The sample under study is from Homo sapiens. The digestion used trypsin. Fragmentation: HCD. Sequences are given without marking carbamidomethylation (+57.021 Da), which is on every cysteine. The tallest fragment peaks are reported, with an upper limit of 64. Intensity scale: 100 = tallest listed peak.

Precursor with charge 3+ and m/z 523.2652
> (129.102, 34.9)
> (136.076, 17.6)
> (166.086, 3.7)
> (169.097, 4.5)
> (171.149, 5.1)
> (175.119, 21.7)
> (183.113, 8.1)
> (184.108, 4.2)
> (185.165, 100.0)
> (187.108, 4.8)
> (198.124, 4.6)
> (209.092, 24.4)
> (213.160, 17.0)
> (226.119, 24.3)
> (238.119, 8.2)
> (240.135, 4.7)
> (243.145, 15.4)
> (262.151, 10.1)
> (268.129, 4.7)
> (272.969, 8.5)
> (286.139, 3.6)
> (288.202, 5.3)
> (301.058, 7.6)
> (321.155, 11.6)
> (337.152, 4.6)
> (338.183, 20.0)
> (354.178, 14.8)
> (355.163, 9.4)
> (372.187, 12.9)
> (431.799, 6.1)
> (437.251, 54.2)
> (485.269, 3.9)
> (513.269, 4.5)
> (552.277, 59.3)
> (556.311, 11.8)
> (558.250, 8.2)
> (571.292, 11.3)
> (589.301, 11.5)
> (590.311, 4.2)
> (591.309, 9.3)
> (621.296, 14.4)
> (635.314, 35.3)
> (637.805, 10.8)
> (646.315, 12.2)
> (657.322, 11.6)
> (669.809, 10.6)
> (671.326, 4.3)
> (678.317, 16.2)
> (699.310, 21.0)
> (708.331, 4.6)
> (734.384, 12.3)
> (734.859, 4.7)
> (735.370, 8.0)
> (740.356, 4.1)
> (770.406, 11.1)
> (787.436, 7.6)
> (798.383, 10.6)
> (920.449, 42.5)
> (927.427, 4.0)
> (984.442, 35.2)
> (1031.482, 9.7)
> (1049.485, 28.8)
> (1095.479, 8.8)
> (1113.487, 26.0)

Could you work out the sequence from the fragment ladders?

The neutral mass of the precursor (m/z 523.2652, 3+) is 1566.774 Da.

y ions in order from the C-terminus, measured from water plus a proton (19.018):
y1 175.119: +156.101 = R
y2 338.183: +163.064 = Y
y3 437.251: +99.068 = V
y4 552.277: +115.026 = D
y5 699.310: +147.033 = M(+15.99)
y6 798.383: +99.073 = V
y7 927.427: +129.044 = E
y8 984.442: +57.015 = G
y9 1113.487: +129.045 = E
Whole peptide (MH+) minus the last y ion: 454.29 = a gap that this step does not resolve

b ladder from the N-terminus, baseline proton = 1.007:
b2 213.160: +212.153 = a mass that would fit L/I + V
b ion 770.406: +557.246 = a gap that this step does not resolve

From b 213.160, y 1113.487 and the neutral mass: 242.14 = a mass that would fit E + L/I, or K + N

So far the sequence reads [212.153 Da][242.14 Da]EGEVM[+15.9949]DVYR, with masses in place of the unread parts.

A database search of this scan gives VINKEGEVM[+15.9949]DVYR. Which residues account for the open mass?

212.153: VI, 212.152 by calculation
242.14: NK, 242.138 by calculation
Its calculated mass is 1566.771 Da, and the precursor gives 1566.774.

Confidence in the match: firm, 99%
Peak labels:
immonium Y	136.08
y1+	175.12
a2+	185.17
b2+	213.16
internal-NK	243.15
y4-NH3++	268.13
internal-GEV	286.14
y2-NH3+	321.16
y2+	338.18
internal-NKE-H2O	354.18
internal-NKE	372.19
y3+	437.25
internal-INKE	485.27
y4+	552.28
y10-CH4SO++	589.30
y10++	621.30
y5-CH4SO+	635.31
y11-CH4SO++	646.32
y11-NH3++	669.81
y11++	678.32
y5+	699.31
y6-CH4SO+	734.38
y12++	734.86
b7+	770.41
y6+	798.38
y8-CH4SO+	920.45
y7+	927.43
y8+	984.44
y9-CH4SO+	1049.49
y9-H2O+	1095.48
y9+	1113.49